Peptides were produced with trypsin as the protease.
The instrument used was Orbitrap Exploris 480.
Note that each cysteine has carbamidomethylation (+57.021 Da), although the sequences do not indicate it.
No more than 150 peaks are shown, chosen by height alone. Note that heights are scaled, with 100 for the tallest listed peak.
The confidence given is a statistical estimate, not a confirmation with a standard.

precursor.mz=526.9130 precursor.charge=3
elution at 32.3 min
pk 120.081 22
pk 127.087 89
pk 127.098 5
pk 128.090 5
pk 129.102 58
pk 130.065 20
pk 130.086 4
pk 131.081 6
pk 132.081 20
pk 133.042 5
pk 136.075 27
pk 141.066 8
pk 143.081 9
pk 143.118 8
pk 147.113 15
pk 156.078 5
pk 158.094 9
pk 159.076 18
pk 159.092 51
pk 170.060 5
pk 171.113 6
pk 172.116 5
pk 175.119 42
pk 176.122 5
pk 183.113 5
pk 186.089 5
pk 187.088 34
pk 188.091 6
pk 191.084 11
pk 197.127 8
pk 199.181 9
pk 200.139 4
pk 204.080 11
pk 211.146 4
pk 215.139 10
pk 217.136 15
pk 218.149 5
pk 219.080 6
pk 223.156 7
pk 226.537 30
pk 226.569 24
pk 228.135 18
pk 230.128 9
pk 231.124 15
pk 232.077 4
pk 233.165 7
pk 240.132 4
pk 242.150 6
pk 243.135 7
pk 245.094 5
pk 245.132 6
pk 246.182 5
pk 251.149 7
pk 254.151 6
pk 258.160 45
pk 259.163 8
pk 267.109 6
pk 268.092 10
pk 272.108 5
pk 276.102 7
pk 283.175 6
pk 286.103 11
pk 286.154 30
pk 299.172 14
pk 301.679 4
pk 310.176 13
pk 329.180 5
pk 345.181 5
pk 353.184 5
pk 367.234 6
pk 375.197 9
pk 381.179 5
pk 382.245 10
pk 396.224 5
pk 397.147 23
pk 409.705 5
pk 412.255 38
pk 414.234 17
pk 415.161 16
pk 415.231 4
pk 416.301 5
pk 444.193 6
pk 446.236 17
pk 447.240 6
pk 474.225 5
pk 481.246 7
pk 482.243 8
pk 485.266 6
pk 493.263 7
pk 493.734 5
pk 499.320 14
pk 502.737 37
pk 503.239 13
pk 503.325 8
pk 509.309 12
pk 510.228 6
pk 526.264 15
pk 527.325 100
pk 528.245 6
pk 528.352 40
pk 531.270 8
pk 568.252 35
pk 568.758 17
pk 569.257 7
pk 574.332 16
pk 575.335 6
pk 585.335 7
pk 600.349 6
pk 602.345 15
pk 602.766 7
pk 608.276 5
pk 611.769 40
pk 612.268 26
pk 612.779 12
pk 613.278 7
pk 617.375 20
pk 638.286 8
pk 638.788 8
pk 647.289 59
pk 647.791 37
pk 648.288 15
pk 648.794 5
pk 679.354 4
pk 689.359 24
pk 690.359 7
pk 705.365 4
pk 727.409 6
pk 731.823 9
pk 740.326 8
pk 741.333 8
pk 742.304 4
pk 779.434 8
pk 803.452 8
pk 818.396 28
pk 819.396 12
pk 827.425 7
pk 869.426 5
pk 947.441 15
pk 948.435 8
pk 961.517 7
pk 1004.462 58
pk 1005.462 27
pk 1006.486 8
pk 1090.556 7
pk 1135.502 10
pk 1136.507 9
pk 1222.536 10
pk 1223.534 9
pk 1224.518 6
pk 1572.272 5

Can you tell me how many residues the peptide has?
14 residues long.

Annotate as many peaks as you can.
175.119 = y1, 375.197 = y3, 446.236 = y4, 574.332 = y5, 689.359 = y6, 345.181 = y6++, 818.396 = y7, 409.705 = y7++, 947.441 = y8, 474.225 = y8++, 1004.462 = y9, 502.737 = y9++, 1135.502 = y10, 568.252 = y10++, 1222.536 = y11, 611.769 = y11++, 647.289 = y12++, 740.326 = y13++, 286.154 = b2, 602.766 = b11++, 638.286 = b12++, 158.094 = y1-NH3, 493.734 = y9-H2O++, 731.823 = y13-NH3++, 258.160 = a2, 276.102 = SMG internal, 159.092 = immonium W, 176.122 = y1 13C, 259.163 = a2 13C, 447.240 = y4 13C, 503.239 = y9++ 13C, 568.758 = y10++ 13C, 569.257 = y10++ 13C2, 575.335 = y5 13C, 612.268 = y11++ 13C, 638.788 = b12++ 13C, 647.791 = y12++ 13C, 648.288 = y12++ 13C2, 648.794 = y12++ 13C3, 690.359 = y6 13C, 819.396 = y7 13C, 1005.462 = y9 13C, 1136.507 = y10 13C, 1223.534 = y11 13C

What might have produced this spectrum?
VWASMGEEDKAAER (0.99)